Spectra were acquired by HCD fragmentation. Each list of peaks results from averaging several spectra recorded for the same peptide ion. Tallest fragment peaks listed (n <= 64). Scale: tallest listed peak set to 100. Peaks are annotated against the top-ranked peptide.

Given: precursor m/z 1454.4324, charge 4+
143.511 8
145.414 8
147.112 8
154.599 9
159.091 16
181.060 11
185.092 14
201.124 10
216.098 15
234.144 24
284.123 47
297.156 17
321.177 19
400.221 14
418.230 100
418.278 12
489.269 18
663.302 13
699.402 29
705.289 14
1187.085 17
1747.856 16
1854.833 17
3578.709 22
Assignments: y1 +K 147.112; y2 +S 234.144; y3 +S 321.177; y4 +P 418.230; y5 +A 489.269; y7 +PL 699.402; b2 +VT 201.124; y4-18 400.221; b3-18 297.156; internal PS 185.092; internal TN 216.098; internal DPA 284.123; imm. W 159.091
First choice: VTNMDPADTATYYC[+57.0215]ARDM[+15.9949]IFNFYFDVWGQGTTVTVSSASTKGPSVFPLAPSSK, 25% / VTNM[+15.9949]DPADTATYYC[+57.0215]ARDMIFNFYFDVWGQGTTVTVSSASTKGPSVFPLAPSSK, 15% / VTNMDPADTATYYC[+57.0215]ARDMIFNFYFDVW[+15.9949]GQGTTVTVSSASTKGPSVFPLAPSSK, 10% / none of these, 50%